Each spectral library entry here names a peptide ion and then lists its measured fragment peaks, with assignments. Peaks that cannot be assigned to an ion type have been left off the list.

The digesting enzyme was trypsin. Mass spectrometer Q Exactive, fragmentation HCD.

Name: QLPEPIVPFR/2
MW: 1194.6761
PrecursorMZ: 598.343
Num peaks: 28
101.072 56 a1
102.055 122 Imm-E
120.081 364 Imm-F
169.134 59 int. VP-CO
175.120 93 y1
183.150 85 int. LP-CO
197.129 251 int. VP
199.108 192 int. PE-CO
211.145 89 int. LP
214.155 493 a2
224.140 165 b2-H2O
225.123 37 b2-NH3
227.103 262 int. PE
242.151 136 b2
310.214 39 int. PIV
322.178 40 b3-NH3
364.728 287 y6^2+
402.211 44 y3-NH3
419.241 191 y3
468.773 21 y8-H2O^2+
477.775 66 y8^2+
518.310 121 y4
536.312 45 int. PEPIV
631.395 47 y5
728.447 789 y6
760.432 70 b7-NH3
857.485 58 y7
954.543 999 y8
Estimated probability: 0.99

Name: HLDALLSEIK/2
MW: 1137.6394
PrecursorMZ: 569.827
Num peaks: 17
102.056 138 Imm-E
110.072 999 Imm-H
129.103 461 y1-H2O
130.087 303 y1-NH3
147.113 488 y1
223.155 389 a2
251.150 370 b2
260.197 239 y2
300.155 213 int. LDA
476.274 73 y4
550.296 128 b5
663.380 110 b6
773.483 74 y7
861.442 145 b8-H2O
879.455 163 b8
888.508 333 y8
1001.602 177 y9
Estimated probability: 0.99

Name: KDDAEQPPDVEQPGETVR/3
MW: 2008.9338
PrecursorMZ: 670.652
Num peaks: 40
101.072 134 Imm-Q
102.056 131 Imm-E
155.082 19 int. PG
175.119 103 y1
195.114 20 int. PP
201.124 23 int. TV
213.087 60 int. PD
229.118 22 int. VE
240.098 80 int. EQ-H2O
258.109 26 int. EQ
284.125 20 int. PGE
310.141 144 int. PPD
329.679 217 y6^2+
359.156 19 b3
375.236 96 y3
384.705 60 y7-H2O^2+
430.193 21 b4
441.203 20 b8^2+
538.252 130 int. PPDVE
541.227 21 b5-H2O
559.235 63 b5
561.302 129 y5
653.820 88 y12-NH3^2+
658.354 999 y6
662.331 321 y12^2+
666.310 155 int. PPDVEQ
687.295 399 b6
768.402 20 y7-H2O
769.379 26 y7-NH3
784.347 20 b7
786.412 177 y7
863.403 144 b8-H2O
897.433 24 y8-H2O
915.457 128 y8
979.392 20 b9-NH3
996.430 191 b9
1014.529 18 y9
1095.504 112 b10
1207.523 22 b11-NH3
1224.552 95 b11
Estimated probability: 0.99

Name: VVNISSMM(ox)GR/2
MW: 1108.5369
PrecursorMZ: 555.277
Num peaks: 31
104.053 237 Imm-M
171.149 940 a2
173.129 14 int. IS-CO
175.119 47 y1
183.113 53 int. IS-H2O
199.144 504 b2
200.139 410 int. NI-CO
201.123 14 int. IS
214.119 138 int. VN
228.135 96 int. NI
232.142 14 y2
297.154 16 int. NIS-H2O
313.187 549 b3
315.169 26 int. NIS
327.205 41 int. VNI
379.177 21 y3
398.278 56 a4
426.272 18 b4
446.219 18 y4-CH4SO
510.218 66 y4
533.250 113 y5-CH4SO
597.249 231 y5
620.283 592 y6-CH4SO
684.281 999 y6
733.366 173 y7-CH4SO
797.365 223 y7
847.410 637 y8-CH4SO
894.381 63 y8-NH3
911.409 610 y8
946.474 20 y9-CH4SO
1010.479 46 y9
Estimated probability: 0.95

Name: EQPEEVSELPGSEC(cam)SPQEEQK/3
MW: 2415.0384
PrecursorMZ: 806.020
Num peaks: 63
102.055 119 a1
129.103 50 y1-H2O
130.086 32 y1-NH3
133.043 19 Imm-C(cam)
147.113 81 y1
155.082 67 int. PG
189.087 18 int. SE-CO
199.072 37 int. SE-H2O
199.108 19 int. PE-CO
217.082 58 int. SE
224.103 37 int. PGS-H2O
227.102 87 int. PE
240.098 127 b2-H2O
241.082 40 b2-NH3
242.114 61 int. PGS
257.160 32 y2-H2O
258.109 122 b2
258.145 47 y2-NH3
268.166 17 int. LPG
275.172 66 y2
330.166 16 int. SEL
355.161 22 b3
356.146 265 int. PEE
371.154 90 int. PGSE
379.689 73 y6^2+
386.203 53 y3-H2O
404.214 43 y3
423.209 14 y7^2+
455.215 222 int. PEEV
466.191 41 b4-H2O
467.179 32 b4-NH3
484.204 49 b4
531.189 47 int. PGSEC(cam)
533.255 73 y4
542.245 54 int. PEEVS
595.234 79 b5-H2O
612.266 18 int. PQEEQ
613.249 56 b5
618.223 51 int. PGSEC(cam)S
661.312 20 y5
671.288 106 int. PEEVSE
679.287 133 y12-H2O^2+
688.294 999 y12^2+
694.299 65 b6-H2O
712.315 106 b6
744.834 85 y13^2+
758.368 312 y6
781.339 46 b7-H2O
782.329 14 b7-NH3
799.349 45 b7
845.401 213 y7
910.383 69 b8-H2O
928.387 148 b8
988.410 32 y8-NH3
1005.433 235 y8
1023.465 52 b9-H2O
1041.474 126 b9
1116.476 16 y9-H2O
1134.473 74 y9
1221.518 74 y10
1278.531 140 y11
1357.565 53 y12-H2O
1375.582 471 y12
Estimated probability: 0.99